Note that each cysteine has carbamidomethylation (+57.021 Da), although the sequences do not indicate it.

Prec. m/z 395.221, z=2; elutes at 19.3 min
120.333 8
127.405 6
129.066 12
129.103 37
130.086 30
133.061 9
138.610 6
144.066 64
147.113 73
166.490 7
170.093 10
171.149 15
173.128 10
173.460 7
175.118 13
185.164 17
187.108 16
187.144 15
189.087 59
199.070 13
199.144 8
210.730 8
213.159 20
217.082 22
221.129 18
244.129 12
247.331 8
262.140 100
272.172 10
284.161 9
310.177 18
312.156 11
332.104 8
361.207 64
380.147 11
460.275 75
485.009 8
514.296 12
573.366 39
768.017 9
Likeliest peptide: DTIVVDK (prob. 95%)
PTMs: none
Elemental formula: C34H60N8O13
Theoretical neutral mass: 788.4280 Da
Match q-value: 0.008
Residues whose order the peaks leave open: D1-T2
Peak annotations:
  147.113 y_1 +K
  262.140 y_2 +D
  361.207 y_3 +V
  460.275 y_4 +V
  573.366 y_5 +I
  217.082 b_2 +DT
  129.103 y_1-H2O
  130.086 y_1-NH3
  244.129 y_2-H2O
  199.070 b_2-H2O
  312.156 b_3-H2O
  189.087 a_2
  171.149 internal-VV-CO
  185.164 internal-IV-CO
  199.144 internal-VV
  213.159 internal-IV

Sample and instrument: The protease used was trypsin. Data were collected with HCD fragmentation on Q Exactive HF.